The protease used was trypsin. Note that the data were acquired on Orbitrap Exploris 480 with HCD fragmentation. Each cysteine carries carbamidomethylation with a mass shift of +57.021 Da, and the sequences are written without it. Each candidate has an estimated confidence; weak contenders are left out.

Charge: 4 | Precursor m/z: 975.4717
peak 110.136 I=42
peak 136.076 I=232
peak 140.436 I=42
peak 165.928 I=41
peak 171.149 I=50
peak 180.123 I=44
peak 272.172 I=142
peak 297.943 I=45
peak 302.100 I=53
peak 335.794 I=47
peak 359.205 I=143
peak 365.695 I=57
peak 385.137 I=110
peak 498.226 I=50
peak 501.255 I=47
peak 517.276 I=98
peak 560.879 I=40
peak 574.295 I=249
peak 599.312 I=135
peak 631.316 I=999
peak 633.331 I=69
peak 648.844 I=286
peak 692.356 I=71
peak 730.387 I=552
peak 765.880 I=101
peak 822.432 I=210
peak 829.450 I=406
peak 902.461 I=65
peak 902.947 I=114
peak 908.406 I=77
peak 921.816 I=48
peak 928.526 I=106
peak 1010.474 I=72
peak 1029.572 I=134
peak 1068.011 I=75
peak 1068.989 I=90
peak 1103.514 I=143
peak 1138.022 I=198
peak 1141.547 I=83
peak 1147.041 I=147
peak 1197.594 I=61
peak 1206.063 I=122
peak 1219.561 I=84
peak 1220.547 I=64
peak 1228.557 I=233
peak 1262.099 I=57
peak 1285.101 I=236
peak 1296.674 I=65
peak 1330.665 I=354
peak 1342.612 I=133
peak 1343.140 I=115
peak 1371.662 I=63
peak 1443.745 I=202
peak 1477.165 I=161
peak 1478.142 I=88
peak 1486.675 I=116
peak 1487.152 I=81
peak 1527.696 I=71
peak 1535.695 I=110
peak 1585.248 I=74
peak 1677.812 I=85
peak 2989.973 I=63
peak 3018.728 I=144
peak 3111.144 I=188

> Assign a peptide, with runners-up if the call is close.
RLGKPEDCAGIVSFLCSEDASYIN(+0.98)GETVVVGGGTPSR (very high)

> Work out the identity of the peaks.
359.21 y3, 517.28 y5, 574.30 y6, 631.32 y7, 730.39 y8, 365.70 y8^2+, 829.45 y9, 928.53 y10, 1029.57 y11, 1330.67 y14, 1443.75 y15, 1197.59 b11, 599.31 b11^2+, 1296.67 b12, 648.84 b12^2+, 692.36 b13^2+, 765.88 b14^2+, 822.43 b15^2+, 902.46 b16^2+, 1010.47 b18^2+, 1068.01 b19^2+, 1103.51 b20^2+, 1147.04 b21^2+, 1228.56 b22^2+, 1285.10 b23^2+, 1342.61 b24^2+, 1535.70 b28^2+, 1585.25 b29^2+, 1343.14 y26-NH3^2+, 1138.02 b21-H2O^2+, 1219.56 b22-H2O^2+, 1477.17 b27-H2O^2+, 302.10 internal-N(+0.98)GE, 136.08 immonium Y

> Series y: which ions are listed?
y3, y5, y6, y7, y8, y9, y10, y11, y14 and y15.